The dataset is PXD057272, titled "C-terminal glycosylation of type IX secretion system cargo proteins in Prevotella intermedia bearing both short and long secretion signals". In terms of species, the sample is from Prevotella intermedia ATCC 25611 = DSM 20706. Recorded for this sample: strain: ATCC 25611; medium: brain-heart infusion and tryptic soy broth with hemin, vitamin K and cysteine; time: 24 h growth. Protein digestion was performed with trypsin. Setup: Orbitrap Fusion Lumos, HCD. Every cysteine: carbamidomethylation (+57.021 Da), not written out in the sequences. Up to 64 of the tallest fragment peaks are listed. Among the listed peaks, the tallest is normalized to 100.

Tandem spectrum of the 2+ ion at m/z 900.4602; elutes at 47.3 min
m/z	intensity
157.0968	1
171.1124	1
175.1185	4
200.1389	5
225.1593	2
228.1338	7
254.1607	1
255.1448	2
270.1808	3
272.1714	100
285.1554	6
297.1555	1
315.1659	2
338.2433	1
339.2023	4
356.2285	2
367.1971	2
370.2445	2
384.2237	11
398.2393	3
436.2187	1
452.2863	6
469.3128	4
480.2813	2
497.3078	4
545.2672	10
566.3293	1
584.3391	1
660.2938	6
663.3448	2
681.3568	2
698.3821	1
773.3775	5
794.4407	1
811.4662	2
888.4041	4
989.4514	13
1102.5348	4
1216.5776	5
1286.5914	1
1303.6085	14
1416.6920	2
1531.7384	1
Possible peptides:
  VGLNISNITDIDGTDPR 0.99
Modifications: none
Mass error: -0.1 ppm
Explained intensity: 93%
Bonds covered: 13 of 16
Order not shown by the fragments: V1-G2, G13-D15
Fragment annotation:
157.0968	1	b2
171.1124	1	int. GL
175.1185	4	y1
200.1389	5	int. LN-CO
225.1593	2	?
228.1338	7	int. LN
254.1607	1	y2-H2O
255.1448	2	y2-NH3
270.1808	3	b3
272.1714	100	y2
285.1554	6	int. GLN
297.1555	1	int. NIS-H2O
315.1659	2	int. NIS
338.2433	1	?
339.2023	4	?
356.2285	2	a4
367.1971	2	b4-NH3
370.2445	2	?
384.2237	11	b4
398.2393	3	int. GLNI
436.2187	1	?
452.2863	6	?
469.3128	4	a5
480.2813	2	b5-NH3
497.3078	4	b5
545.2672	10	y5
566.3293	1	b6-H2O
584.3391	1	b6
660.2938	6	y6
663.3448	2	?
681.3568	2	b7-NH3
698.3821	1	b7
773.3775	5	y7
794.4407	1	b8-NH3
811.4662	2	b8
888.4041	4	y8
989.4514	13	y9
1102.5348	4	y10
1216.5776	5	y11
1286.5914	1	y12-NH3
1303.6085	14	y12
1416.6920	2	y13
1531.7384	1	?